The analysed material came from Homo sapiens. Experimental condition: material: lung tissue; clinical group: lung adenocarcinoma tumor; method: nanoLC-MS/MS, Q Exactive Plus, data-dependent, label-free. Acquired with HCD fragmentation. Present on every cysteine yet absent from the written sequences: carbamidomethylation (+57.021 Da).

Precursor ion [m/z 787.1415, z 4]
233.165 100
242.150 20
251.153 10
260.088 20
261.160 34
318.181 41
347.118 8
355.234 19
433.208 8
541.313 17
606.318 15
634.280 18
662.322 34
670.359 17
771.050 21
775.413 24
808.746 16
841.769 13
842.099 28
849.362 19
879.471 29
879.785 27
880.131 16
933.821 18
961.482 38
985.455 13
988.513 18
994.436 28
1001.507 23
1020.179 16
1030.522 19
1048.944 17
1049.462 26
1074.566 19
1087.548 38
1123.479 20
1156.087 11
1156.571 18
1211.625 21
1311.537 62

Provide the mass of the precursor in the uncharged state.
3144.537 Da, from (m/z − 1.00728) × 4.

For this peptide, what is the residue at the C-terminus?
R = arginine.

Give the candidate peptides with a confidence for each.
{"SGDSYLVLHNGPEEVSHLHLWIGQQSSR": "99%"}

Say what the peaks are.
b3 260.088, b4 347.118, y10 2+ 606.318, y6 662.322, y20 3+ 771.050, y7 775.413, y21 3+ 808.746, y22 3+ 841.769, y22 3+ iso1 842.099, y23 3+ 879.471, y24 3+ 933.821, y8 961.482, y27 3+ 1020.179, y18 2+ 1030.522, y9 1074.566, y19 2+ 1087.548, y20 2+ 1156.087, y10 1211.625

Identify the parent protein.
Macrophage-capping protein (CAPG, P40121), residues 44 to 71.

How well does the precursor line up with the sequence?
Since the calculated m/z is 787.1417, the error works out to -0.3 ppm.

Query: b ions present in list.
b3 and b4.

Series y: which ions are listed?
y6, y7, y8, y9, y10, y18, y19, y20, y21, y22, y23, y24 and y27.